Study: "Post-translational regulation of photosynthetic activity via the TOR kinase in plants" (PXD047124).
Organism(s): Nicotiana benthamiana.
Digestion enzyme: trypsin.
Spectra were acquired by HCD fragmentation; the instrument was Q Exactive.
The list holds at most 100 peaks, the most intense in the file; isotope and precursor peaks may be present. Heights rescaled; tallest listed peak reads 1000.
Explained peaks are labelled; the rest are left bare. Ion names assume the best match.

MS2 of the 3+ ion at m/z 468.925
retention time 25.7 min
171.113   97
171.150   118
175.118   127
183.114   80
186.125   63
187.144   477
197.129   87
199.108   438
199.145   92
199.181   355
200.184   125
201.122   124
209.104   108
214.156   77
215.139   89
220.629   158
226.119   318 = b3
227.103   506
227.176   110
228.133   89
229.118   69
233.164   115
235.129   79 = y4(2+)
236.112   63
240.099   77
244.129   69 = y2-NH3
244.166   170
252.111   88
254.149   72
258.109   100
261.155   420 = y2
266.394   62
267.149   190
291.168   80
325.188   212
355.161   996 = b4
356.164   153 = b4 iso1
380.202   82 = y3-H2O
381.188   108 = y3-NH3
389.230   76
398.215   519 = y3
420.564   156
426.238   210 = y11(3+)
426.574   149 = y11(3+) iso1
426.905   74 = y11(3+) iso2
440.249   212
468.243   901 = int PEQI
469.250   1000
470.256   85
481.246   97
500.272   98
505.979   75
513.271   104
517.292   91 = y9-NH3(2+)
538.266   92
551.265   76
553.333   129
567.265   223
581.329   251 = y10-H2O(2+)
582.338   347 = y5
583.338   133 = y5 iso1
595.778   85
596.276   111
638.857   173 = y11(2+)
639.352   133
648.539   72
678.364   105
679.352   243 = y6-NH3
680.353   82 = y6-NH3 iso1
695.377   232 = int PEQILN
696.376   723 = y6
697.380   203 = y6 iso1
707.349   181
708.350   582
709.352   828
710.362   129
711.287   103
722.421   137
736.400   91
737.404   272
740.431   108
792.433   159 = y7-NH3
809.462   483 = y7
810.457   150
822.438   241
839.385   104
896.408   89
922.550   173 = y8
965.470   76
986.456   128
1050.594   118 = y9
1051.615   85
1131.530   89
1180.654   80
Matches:
#1 GAPEQILNLAHNK	0.99
Molecular formula: C61H101N19O19; Calculated mass: 1403.7521 Da; Intensity explained: 40%; Cleavages seen: 10 of 12; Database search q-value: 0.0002